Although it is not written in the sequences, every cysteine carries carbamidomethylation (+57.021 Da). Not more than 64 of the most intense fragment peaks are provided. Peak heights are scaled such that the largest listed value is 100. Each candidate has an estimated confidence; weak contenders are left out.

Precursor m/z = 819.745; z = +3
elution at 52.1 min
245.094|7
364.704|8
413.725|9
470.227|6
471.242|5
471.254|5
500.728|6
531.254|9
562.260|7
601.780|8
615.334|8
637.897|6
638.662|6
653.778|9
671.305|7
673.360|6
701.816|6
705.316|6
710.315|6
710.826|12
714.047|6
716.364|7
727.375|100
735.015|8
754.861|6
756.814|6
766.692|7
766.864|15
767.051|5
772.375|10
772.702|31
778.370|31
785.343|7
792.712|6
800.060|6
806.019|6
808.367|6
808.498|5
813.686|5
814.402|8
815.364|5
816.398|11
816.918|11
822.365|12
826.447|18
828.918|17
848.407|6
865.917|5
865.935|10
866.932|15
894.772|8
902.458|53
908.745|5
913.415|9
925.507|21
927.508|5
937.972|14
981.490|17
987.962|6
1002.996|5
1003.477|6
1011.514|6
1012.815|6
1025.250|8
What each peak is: y8++ = 413.725; y5 = 531.254; b11++ = 653.778; b12-NH3++ = 701.816; b6 = 705.316; b12++ = 710.315; y7 = 727.375; b13++ = 766.864; b14++ = 816.398; y8 = 826.447; b15++ = 865.935; y9 = 925.507
Interpretation: ADEEFLNSREDIIVVPVPDSGR
Confidence: 90%
Could also be: n/a
Share of listed intensity explained: 31%
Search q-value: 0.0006
Protein: Amidophosphoribosyltransferase (purF, A0ABY6I124)
Protein positions: 293-314
Residues whose order the peaks leave open: A1-L6, N7-D11, P16-V17, P18-R22

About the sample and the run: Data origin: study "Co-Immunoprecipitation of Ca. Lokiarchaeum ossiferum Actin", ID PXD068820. Species: Candidatus Lokiarchaeum ossiferum. The sample: material: formaldehyde-crosslinked cell lysate; treatment: anti-Lokiactin antibody pull-down; extract: immunoprecipitation, on-bead digest. Digestion was done with trypsin. Analysis was carried out on timsTOF HT.